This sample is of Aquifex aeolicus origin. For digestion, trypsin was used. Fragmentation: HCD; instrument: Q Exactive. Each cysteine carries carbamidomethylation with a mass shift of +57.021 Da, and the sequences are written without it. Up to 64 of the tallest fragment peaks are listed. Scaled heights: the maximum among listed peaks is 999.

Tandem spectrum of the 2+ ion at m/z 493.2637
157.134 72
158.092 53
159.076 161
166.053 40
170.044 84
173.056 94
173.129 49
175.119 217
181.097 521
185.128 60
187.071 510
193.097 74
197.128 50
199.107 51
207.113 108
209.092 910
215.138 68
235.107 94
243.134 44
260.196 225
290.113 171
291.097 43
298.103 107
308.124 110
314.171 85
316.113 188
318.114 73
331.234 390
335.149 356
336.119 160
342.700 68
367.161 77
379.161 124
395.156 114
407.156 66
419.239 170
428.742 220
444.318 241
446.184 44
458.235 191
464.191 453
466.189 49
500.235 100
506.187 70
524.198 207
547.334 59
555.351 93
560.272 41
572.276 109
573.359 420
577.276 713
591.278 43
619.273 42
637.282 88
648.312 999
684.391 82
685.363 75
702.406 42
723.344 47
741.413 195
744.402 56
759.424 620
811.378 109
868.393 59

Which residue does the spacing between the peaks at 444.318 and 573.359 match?
Observed 129.041, residue mass 129.043, matched to glutamate (E).

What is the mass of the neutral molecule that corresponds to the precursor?
Multiplying (m/z − 1.00728) by 2 gives a neutral mass of 984.513 Da.

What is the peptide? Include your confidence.
EPGEEIAIK - 0.99

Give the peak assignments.
b2-H2O	209.09
y7	759.42
y5	573.36
y3	331.23
y4	444.32
y2	260.20
y8++	428.74
b5-H2O	524.20
y7-H2O	741.41
int(GEE)	316.11
b4-H2O	395.16
int(GEE-H2O)	298.10
y5-H2O	555.35
b6-H2O	637.28
int(EIA)	314.17
y6-H2O	684.39
y6-H2O++	342.70
a2	199.11
y6	702.41

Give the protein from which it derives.
Aconitate hydratase A (aco, O67656), residues 21 to 29.

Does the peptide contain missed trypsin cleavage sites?
Zero missed sites.